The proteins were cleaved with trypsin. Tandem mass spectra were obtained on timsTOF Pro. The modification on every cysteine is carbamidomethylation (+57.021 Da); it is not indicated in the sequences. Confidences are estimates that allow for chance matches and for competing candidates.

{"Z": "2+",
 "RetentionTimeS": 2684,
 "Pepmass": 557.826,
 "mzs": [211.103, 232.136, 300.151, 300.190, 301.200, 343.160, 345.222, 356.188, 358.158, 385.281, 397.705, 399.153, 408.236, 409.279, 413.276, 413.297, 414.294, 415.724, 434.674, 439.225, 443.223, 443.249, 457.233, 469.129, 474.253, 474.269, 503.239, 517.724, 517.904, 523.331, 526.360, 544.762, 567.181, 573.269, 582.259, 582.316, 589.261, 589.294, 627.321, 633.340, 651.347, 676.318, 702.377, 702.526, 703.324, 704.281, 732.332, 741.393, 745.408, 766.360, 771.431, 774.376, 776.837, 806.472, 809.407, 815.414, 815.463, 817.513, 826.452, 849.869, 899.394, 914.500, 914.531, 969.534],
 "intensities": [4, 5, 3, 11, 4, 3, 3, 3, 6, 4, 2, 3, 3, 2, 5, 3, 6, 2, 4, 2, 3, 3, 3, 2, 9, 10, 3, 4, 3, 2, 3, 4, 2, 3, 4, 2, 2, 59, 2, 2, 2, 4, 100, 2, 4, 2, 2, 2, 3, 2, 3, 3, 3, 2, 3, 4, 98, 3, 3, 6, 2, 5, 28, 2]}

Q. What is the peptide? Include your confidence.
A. SLVILDEIGR
Chance of being right: 0.99

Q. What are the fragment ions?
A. 345.222: y3, 474.269: y4, 589.294: y5, 702.377: y6, 815.463: y7, 408.236: y7++, 914.531: y8, 300.190: b3, 413.276: b4, 526.360: b5, 385.281: a4

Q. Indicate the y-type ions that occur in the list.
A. y3, y4, y5, y6, y7 and y8.

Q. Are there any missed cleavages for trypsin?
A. No, none.

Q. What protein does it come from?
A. DNA mismatch repair protein MutS (mutS, Q9AC54), residues 729 to 738.

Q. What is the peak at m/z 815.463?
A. m/z 815.463 corresponds to y7, i.e. the last 7 residues (ILDEIGR), charge 1+.